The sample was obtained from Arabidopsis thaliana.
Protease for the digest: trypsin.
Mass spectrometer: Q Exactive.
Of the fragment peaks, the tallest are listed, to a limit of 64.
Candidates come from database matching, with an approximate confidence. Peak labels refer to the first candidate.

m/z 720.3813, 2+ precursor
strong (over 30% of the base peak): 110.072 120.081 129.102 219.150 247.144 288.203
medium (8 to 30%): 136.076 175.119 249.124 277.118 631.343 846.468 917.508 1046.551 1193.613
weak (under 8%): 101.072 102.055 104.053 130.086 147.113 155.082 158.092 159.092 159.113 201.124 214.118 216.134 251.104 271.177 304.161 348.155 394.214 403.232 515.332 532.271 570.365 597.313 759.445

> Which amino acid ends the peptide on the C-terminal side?
Residue: arginine (R).

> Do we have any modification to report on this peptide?
No, none.

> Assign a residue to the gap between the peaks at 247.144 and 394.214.
The gap comes to 147.070. The residue that fits is phenylalanine (F), residue mass 147.068.

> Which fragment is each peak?
  102.055 Imm-E
  120.081 Imm-F
  158.092 y1-NH3
  175.119 y1
  216.134 int SK
  219.150 a2
  247.144 b2
  249.124 int FE-CO
  271.177 y2-NH3
  277.118 int FE
  288.203 y2
  348.155 int FEA
  394.214 b3
  403.232 y3
  532.271 y4
  597.313 y10 2+
  631.343 y5
  759.445 y6
  846.468 y7
  917.508 y8
  1046.551 y9
  1193.613 y10

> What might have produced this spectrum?
#1 FVFEASKVEDLR - 0.99

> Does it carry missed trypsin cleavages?
1, located after K7.

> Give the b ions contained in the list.
b2 and b3.

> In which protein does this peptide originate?
HSR201 like protein (At4g15390, Q0WLD8), residues 236 to 247; it is shared, with other genes numbering 2.